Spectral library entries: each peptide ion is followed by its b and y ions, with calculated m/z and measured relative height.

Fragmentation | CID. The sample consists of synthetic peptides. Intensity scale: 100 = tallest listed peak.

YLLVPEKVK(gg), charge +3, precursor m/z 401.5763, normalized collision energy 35
1. 261.156 -> I=2 y1
2. 277.155 -> I=33 b2
3. 357.711 -> I=100 y5++
4. 360.224 -> I=2 y2
5. 390.239 -> I=6 b3
6. 407.245 -> I=2 y6++
7. 463.787 -> I=8 y7++
8. 471.787 -> I=1 b8++
9. 488.319 -> I=3 y3
10. 489.307 -> I=5 b4
11. 520.329 -> I=4 y8++
12. 617.362 -> I=2 y4
13. 714.414 -> I=24 y5
14. 715.403 -> I=8 b6

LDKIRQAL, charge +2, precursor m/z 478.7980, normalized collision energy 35
1. 203.139 -> I=2 y2
2. 229.118 -> I=8 b2
3. 244.153 -> I=2 y4++
4. 313.703 -> I=3 b5++
5. 331.198 -> I=1 y3
6. 357.213 -> I=7 b3
7. 364.742 -> I=93 y6++
8. 377.732 -> I=7 b6++
9. 413.251 -> I=56 b7++
10. 422.256 -> I=62 y7++
11. 470.297 -> I=100 b4
12. 487.299 -> I=27 y4
13. 600.383 -> I=37 y5
14. 626.398 -> I=6 b5
15. 728.478 -> I=14 y6
16. 754.457 -> I=3 b6
17. 825.494 -> I=4 b7
18. 843.505 -> I=4 y7

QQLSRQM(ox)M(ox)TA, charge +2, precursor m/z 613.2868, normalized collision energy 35
1. 191.103 -> I=13 y2
2. 257.124 -> I=20 b2
3. 338.138 -> I=20 y3
4. 370.208 -> I=13 b3
5. 485.173 -> I=53 y4
6. 518.239 -> I=60 b8++
7. 549.258 -> I=13 y9++
8. 568.763 -> I=80 b9++
9. 613.342 -> I=13 b5
10. 741.400 -> I=13 b6
11. 769.333 -> I=33 y6
12. 856.365 -> I=100 y7
13. 888.436 -> I=20 b7
14. 969.449 -> I=67 y8

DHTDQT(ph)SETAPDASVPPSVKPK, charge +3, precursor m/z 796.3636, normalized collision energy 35
1. 244.166 -> I=6 y2
2. 253.093 -> I=3 b2
3. 328.211 -> I=3 y6++
4. 354.141 -> I=3 b3
5. 372.261 -> I=6 y3
6. 376.737 -> I=18 y7++
7. 389.624 -> I=2 b6++
8. 426.271 -> I=1 y8++
9. 433.140 -> I=1 b7++
10. 469.168 -> I=3 b4
11. 469.787 -> I=5 y9++
12. 471.329 -> I=4 y4
13. 497.661 -> I=3 b8++
14. 505.306 -> I=4 y10++
15. 548.185 -> I=4 b9++
16. 558.361 -> I=5 y5
17. 562.819 -> I=2 y11++
18. 583.703 -> I=6 b10++
19. 597.226 -> I=4 b5
20. 611.346 -> I=21 y12++
21. 632.230 -> I=5 b11++
22. 646.864 -> I=8 y13++
23. 655.414 -> I=20 y6
24. 689.743 -> I=6 b12++
25. 697.388 -> I=11 y14++
26. 725.262 -> I=9 b13++
27. 752.466 -> I=100 y7
28. 761.909 -> I=11 y15++
29. 768.778 -> I=16 b14++
30. 778.240 -> I=70 b6
31. 805.425 -> I=1 y16++
32. 818.312 -> I=1 b15++
33. 851.535 -> I=7 y8
34. 865.272 -> I=3 b7
35. 866.839 -> I=7 b16++
36. 895.932 -> I=2 y17++
37. 915.365 -> I=3 b17++
38. 938.567 -> I=10 y9
39. 958.881 -> I=5 b18++
40. 959.962 -> I=5 y18++
41. 994.315 -> I=4 b8
42. 1008.415 -> I=2 b19++
43. 1009.604 -> I=4 y10
44. 1017.475 -> I=4 y19++
45. 1067.999 -> I=2 y20++
46. 1072.463 -> I=26 b20++
47. 1095.363 -> I=5 b9
48. 1120.989 -> I=2 b21++
49. 1124.631 -> I=5 y11
50. 1166.400 -> I=18 b10
51. 1221.684 -> I=10 y12
52. 1263.453 -> I=2 b11
53. 1292.721 -> I=1 y13
54. 1378.479 -> I=1 b12
55. 1635.617 -> I=2 b15